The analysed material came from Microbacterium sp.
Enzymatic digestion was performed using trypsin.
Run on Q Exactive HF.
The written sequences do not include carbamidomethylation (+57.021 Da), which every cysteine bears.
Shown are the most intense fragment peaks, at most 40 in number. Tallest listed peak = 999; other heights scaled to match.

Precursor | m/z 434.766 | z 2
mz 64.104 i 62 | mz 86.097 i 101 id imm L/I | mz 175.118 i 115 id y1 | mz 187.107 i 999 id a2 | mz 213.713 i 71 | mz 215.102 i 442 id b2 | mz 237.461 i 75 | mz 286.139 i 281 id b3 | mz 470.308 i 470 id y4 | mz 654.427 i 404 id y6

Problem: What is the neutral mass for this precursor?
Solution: M = (m/z − 1.00728) × 2 = 867.517 Da.

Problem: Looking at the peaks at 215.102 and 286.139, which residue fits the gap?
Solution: A difference of 71.037 is observed; it matches alanine (A), residue mass 71.037.

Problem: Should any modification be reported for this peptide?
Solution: No modification to report.

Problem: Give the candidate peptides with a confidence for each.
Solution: DVALPVVR
P(correct): 0.99
Alternative assignments: none found

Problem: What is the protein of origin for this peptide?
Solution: Phosphoribosylamine--glycine ligase (purD, A0AAJ5VC76, Microbacterium maritypicum), residues 247 to 254.

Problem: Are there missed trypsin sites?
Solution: Count: 0.

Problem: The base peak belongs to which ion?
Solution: m/z 187.107: a2, the first 2 residues (DV), charge 1+, minus CO.

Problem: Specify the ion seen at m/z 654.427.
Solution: That's y6 at m/z 654.427, in other words the last 6 residues (ALPVVR), charge 1+.